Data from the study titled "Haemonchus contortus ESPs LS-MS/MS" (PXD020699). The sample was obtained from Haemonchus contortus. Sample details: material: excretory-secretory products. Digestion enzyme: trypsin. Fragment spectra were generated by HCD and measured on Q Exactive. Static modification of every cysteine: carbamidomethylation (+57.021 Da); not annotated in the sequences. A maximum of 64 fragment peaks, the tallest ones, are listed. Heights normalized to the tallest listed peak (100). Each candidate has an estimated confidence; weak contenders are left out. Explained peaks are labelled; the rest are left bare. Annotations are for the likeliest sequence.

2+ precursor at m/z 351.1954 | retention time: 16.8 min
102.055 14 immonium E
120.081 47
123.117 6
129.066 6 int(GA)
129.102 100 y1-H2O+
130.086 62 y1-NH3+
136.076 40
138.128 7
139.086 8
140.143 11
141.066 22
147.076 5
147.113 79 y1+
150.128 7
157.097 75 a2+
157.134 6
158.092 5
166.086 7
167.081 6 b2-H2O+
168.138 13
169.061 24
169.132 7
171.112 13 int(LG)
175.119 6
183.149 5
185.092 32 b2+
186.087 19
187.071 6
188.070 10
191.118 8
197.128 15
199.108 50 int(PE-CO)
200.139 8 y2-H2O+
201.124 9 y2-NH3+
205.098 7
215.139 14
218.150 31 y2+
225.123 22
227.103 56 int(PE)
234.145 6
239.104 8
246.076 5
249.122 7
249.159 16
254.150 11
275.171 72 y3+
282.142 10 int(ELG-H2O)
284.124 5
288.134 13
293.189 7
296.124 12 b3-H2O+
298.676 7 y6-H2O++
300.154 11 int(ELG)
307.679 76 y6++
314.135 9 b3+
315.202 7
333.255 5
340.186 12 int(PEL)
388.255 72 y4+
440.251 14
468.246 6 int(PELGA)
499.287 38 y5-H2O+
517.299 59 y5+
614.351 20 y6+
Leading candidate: SPELGAK [secure]
Mods: none
Theoretical neutral mass: 700.3756 Da
Precursor mass error: +1.0 ppm
Share of listed intensity explained: 69%
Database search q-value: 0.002
Observed mass: 700.376 Da
Order not shown by the fragments: none